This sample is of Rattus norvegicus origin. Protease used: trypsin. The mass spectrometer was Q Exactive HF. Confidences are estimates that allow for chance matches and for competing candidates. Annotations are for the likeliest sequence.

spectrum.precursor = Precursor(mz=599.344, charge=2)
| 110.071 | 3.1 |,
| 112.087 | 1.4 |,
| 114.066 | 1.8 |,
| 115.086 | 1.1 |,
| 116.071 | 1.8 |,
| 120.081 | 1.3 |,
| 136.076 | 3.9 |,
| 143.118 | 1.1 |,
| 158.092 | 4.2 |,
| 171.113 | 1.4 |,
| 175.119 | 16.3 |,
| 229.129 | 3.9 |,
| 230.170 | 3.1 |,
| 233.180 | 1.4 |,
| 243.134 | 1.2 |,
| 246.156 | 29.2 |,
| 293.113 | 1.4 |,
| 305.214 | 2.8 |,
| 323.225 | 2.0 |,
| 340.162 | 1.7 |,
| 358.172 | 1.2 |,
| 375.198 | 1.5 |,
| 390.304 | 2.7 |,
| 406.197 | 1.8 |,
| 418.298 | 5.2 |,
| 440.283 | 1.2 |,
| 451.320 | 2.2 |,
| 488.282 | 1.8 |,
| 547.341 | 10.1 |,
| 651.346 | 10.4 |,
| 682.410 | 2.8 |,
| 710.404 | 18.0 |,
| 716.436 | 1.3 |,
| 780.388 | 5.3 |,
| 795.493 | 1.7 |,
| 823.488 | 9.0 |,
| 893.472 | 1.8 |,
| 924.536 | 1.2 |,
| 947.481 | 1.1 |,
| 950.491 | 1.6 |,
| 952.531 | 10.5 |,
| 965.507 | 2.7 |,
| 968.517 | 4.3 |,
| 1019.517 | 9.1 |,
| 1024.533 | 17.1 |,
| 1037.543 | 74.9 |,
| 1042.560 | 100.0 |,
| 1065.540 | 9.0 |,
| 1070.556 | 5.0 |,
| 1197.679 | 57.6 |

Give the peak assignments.
y(1) +R = 175.119, y(2) +A = 246.156, y(3) +E = 375.198, y(4) +I = 488.282, y(5) +Y = 651.346, y(6) +E = 780.388, b(1) +[+304.2071]-I = 418.298, b(2) +E = 547.341, b(3) +Y = 710.404, b(4) +I = 823.488, b(5) +E = 952.531, y(1)-NH3 = 158.092, y(2)-NH3 = 229.129, y(3)-NH3 = 358.172, a(1) = 390.304, a(3) = 682.410, a(4) = 795.493, a(5) = 924.536, precursor = 1197.679, int. EYI = 406.197, immonium R-NH3 = 112.087, immonium Y = 136.076, intact tag = 305.214

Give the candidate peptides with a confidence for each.
#1 [+304.2071]-IEYIEAR, 99%

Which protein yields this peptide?
Protein BRICK1 (Brk1, A6IBT1), residues 61 to 67.

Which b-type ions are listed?
b1, b2, b3, b4 and b5.

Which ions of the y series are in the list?
y1, y2, y3, y4, y5 and y6.

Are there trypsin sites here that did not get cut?
Missed cleavages: none.